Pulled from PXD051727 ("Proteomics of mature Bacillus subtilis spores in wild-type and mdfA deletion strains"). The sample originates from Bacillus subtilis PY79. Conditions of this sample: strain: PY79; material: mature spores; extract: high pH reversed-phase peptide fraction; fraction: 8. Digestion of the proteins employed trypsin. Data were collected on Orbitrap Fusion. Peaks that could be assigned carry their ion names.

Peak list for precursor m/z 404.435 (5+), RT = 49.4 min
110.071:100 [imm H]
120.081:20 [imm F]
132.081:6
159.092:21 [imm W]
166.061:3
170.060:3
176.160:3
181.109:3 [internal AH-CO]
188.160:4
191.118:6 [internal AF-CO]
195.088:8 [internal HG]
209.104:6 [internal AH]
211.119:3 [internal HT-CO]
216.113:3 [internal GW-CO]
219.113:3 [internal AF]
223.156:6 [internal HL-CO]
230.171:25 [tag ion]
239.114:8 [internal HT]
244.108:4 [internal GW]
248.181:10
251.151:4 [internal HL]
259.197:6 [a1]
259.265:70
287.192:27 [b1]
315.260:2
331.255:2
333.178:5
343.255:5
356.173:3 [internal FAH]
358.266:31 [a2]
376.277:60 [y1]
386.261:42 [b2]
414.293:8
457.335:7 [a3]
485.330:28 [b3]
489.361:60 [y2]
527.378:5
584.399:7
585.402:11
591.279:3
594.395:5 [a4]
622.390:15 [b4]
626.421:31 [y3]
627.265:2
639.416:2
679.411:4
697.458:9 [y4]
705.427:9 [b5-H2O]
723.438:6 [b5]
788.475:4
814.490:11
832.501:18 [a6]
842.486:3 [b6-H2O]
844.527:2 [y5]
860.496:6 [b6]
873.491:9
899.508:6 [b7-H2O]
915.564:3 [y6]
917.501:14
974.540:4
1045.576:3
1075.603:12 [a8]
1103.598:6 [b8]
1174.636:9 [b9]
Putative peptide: (tmt)-GVVHTHGWAFAHLK(tmt)
Chance of being right: 0.99
PTMs: a TMT 6/10/11-plex tag on the N-terminus and a TMT 6/10/11-plex tag on K14
Molecular formula: C90[13C]8H146N24[15N]2O20
Calculated mass: 2017.1416 Da
Protein: Uncharacterized acyl--CoA ligase YtcI (ytcI, C0SPB0)
Position in protein: 187-200